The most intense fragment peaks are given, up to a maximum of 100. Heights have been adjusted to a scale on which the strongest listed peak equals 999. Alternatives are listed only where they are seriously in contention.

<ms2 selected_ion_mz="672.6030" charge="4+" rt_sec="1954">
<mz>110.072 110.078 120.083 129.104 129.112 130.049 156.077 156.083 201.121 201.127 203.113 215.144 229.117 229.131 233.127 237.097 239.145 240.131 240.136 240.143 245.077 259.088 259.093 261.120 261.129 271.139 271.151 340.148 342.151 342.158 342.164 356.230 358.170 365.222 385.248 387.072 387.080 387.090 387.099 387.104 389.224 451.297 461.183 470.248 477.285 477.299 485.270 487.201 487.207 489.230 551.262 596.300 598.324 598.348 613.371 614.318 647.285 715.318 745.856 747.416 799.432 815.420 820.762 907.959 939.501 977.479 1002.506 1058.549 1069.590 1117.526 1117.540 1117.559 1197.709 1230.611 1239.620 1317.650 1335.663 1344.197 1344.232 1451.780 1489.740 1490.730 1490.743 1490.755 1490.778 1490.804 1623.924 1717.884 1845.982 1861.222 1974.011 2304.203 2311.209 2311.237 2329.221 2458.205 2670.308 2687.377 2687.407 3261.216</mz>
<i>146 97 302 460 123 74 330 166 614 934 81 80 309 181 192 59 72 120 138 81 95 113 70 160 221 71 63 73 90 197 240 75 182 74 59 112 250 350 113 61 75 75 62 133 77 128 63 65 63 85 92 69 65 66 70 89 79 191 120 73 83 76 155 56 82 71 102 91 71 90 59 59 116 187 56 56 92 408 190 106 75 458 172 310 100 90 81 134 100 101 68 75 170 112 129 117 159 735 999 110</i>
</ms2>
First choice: DLEEVKQKVQPYLDEFQKKWH
How sure: 0.99
Molecular formula: C124H187N31O36; Bond coverage: 15 of 20; Species: Bos taurus; Measured neutral mass: 2686.383 Da
Annotation: 110.07 (imm H), 120.08 (imm F), 156.08 (y1), 201.12 (a2), 229.12 (b2), 340.15 (b3-H2O), 342.16 (y2), 356.23 (VKQ internal), 470.25 (y3), 485.27 (EVKQ internal), 487.20 (b4), 489.23 (PYLD internal), 598.35 (y4), 907.96 (b15²⁺), 1002.51 (y7), 1069.59 (b9), 1117.54 (y8), 1230.61 (y9), 1344.20 (p²⁺), 1490.74 (y11), 1717.88 (y13), 1845.98 (y14), 1974.01 (y15), 2329.22 (b19-NH3), 2687.38 (p)

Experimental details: Sampled organism(s): Homo sapiens. The sample: run type: fraction series; strain: IHW09084; material: HLA-homozygous B lymphoblastoid cells; medium: RPMI with 15% fetal bovine serum and sodium pyruvate; extract: HLA-DQ-bound peptides (SPVL3 antibody affinity eluate); fraction: RP-HPLC fraction 24. The peptides were not produced by a protease digestion step. Mass spectrometer used: TripleTOF 5600.